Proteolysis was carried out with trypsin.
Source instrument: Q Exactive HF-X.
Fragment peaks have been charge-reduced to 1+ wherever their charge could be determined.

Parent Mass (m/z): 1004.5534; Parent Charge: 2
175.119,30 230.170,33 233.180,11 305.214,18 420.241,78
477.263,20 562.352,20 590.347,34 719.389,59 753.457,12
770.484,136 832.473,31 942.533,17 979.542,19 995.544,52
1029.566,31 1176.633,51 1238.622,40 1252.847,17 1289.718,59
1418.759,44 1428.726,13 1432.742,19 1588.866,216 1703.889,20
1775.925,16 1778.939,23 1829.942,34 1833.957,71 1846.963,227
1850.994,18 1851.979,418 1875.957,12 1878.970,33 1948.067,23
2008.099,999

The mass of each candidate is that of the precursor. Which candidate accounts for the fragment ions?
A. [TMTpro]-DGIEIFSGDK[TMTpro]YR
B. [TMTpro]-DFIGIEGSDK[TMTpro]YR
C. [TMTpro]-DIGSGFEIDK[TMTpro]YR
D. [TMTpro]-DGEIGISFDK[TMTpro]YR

Answer: A
A count of matched b and y ions gives 15 for A, 8 for B, 8 for C and 9 for D.

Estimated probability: 99%
Peak labels:
  175.119 y1
  305.214 tag ion
  420.241 b1
  477.263 b2
  562.352 a3
  590.347 b3
  719.389 b4
  753.457 y3-17
  770.484 y3
  832.473 b5
  942.533 y5
  979.542 b6
  995.544 parent-18^2
  1029.566 y6
  1176.633 y7
  1238.622 b9
  1289.718 y8
  1418.759 y9
  1588.866 y11
  2008.099 parent